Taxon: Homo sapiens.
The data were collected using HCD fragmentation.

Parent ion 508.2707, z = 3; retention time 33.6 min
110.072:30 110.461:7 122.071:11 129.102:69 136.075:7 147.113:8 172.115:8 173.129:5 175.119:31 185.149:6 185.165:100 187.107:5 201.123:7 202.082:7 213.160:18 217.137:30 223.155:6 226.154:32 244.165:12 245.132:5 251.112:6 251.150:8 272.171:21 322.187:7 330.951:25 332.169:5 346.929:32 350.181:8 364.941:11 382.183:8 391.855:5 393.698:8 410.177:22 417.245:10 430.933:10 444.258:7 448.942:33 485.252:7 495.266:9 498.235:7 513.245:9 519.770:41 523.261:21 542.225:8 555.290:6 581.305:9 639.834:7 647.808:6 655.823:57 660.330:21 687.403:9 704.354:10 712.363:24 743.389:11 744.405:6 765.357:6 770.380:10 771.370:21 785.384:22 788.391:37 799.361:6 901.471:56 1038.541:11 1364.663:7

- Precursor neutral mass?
  The neutral mass is 1521.790 Da, from (m/z − 1.00728) × 3.

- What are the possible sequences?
  VLSNAHIQNELER, 99%

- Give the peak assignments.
  - 110.07: imm(H)
- 173.13: int LS-28
- 175.12: y1
- 185.17: a2
- 201.12: int LS
- 202.08: int SN
- 213.16: b2
- 223.16: int HI-28
- 251.15: int HI
- 322.19: int AHI
- 410.18: int SNAH
- 417.25: y3
- 519.77: y8^2
- 555.29: y9^2
- 655.82: y11^2
- 660.33: y5
- 712.36: y12^2
- 770.38: y6-18
- 771.37: y6-17
- 788.39: y6
- 901.47: y7
- 1038.54: y8

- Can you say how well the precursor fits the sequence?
  Using the theoretical m/z of 508.2706, one obtains an error of +0.2 ppm.

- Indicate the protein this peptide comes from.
  DNA-directed RNA polymerase II subunit RPB1 (POLR2A, P24928), residues 942 to 954.